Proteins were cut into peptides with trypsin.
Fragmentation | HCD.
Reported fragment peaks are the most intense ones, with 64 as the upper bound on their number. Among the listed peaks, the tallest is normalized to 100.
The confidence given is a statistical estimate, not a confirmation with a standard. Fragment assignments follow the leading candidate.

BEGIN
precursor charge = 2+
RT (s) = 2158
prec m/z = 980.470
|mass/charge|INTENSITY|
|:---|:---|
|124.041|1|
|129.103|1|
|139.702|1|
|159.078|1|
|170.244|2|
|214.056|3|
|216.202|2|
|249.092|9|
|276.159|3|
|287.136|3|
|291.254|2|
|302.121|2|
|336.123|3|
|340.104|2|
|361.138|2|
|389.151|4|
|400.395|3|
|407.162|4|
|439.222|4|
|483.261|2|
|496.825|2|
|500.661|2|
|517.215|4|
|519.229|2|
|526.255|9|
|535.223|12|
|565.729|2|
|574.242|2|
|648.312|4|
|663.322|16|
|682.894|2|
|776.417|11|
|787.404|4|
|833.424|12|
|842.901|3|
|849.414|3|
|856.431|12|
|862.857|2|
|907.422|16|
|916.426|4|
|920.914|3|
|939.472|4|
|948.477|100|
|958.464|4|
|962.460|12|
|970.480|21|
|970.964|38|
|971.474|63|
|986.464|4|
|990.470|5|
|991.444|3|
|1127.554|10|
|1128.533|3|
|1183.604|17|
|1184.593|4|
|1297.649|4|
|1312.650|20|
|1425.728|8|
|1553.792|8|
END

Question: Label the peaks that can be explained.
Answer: {"y2": 276.159, "y3": 439.222, "y4": 526.255, "y5": 663.322, "y7": 833.424, "y8": 970.480, "y11": 1183.604, "y12": 1312.650, "y13": 1425.728, "y14": 1553.792, "y16++": 856.431, "b2": 249.092, "b3": 336.123, "b4": 407.162, "b5": 535.223, "b6": 648.312, "b10": 990.470, "b13": 1297.649, "b16++": 842.901, "b17++": 907.422, "y1-H2O": 129.103, "b4-H2O": 389.151, "b5-H2O": 517.215, "p-CH4SO++": 948.477, "p-H2O++": 971.474, "internal SA": 159.078, "internal SAQ": 287.136}

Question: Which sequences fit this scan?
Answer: TM[Oxidation]SAQIEGGVHGLHSYEK (0.99)

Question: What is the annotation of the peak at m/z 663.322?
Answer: The ion y5 accounts for m/z 663.322: the last 5 residues (HSYEK), charge 1+.